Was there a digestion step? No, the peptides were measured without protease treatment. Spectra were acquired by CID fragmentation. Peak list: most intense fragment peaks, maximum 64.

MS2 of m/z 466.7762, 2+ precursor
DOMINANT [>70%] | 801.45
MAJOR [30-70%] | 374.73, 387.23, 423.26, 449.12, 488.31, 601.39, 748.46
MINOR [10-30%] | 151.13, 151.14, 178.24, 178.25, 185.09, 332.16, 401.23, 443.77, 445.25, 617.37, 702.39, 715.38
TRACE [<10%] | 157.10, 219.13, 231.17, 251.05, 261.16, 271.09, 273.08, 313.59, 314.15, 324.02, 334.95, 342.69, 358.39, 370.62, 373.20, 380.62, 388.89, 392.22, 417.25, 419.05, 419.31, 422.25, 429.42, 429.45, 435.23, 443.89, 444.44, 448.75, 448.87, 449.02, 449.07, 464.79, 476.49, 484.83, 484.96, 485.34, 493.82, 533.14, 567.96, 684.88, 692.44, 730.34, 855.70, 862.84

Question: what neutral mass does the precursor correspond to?
Computed: 931.538 Da. Method: (m/z − 1.00728) × 2.

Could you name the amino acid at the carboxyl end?
It is leucine or isoleucine (L/I).

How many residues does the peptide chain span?
It contains 8 residues.

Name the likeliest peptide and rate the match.
SPFLKEVL
Certainty: 99%
Alternative assignments: nothing close

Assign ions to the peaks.
  231.17 y2
  488.31 y4
  601.39 y5
  748.46 y6
  374.73 y6++
  423.26 y7++
  185.09 b2
  332.16 b3
  445.25 b4
  702.39 b6
  801.45 b7
  401.23 b7++
  314.15 b3-H2O
  342.69 b6-H2O++
  392.22 b7-H2O++
  157.10 a2
  261.16 internal FL

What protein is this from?
Carnitine O-palmitoyltransferase 1, liver isoform (CPT1A, P50416), residues 671 to 678.

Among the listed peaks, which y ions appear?
y2, y4, y5, y6 and y7.